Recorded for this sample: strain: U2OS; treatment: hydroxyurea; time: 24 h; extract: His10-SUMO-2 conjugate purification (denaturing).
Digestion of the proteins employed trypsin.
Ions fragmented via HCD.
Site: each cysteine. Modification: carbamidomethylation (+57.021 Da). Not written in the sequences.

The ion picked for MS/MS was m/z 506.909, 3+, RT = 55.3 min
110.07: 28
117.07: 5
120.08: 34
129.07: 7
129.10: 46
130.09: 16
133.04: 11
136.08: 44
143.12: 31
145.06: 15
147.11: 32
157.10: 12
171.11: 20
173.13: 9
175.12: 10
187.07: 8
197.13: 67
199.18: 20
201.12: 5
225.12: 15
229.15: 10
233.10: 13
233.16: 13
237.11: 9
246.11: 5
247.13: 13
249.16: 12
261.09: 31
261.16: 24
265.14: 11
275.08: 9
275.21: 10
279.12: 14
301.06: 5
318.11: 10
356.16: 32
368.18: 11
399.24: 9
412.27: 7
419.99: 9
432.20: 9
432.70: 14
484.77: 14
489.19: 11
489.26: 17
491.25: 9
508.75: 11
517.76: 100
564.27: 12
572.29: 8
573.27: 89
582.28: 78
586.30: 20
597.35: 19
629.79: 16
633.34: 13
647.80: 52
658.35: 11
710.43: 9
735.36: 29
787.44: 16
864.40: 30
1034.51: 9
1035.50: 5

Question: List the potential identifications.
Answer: [-17.0265]-QLMEGLEYCHKK
How sure: firm, 99%

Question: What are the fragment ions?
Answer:
110.07,imm. H
129.10,y1-H2O
130.09,y1-NH3
133.04,imm. C(cam)
136.08,imm. Y
143.12,internal GL-CO
147.11,y1
171.11,internal GL
187.07,internal EG
197.13,a2
225.12,b2
233.10,internal ME-CO
261.09,internal ME
275.21,y2
318.11,internal MEG
356.16,b3
368.18,y5(2+)
412.27,y3
432.20,y10(3+)
432.70,y6(2+)
508.75,y8-H2O(2+)
517.76,y8(2+)
572.29,y4
573.27,y9-H2O(2+)
582.28,y9(2+)
647.80,y10(2+)
735.36,y5
864.40,y6
1034.51,y8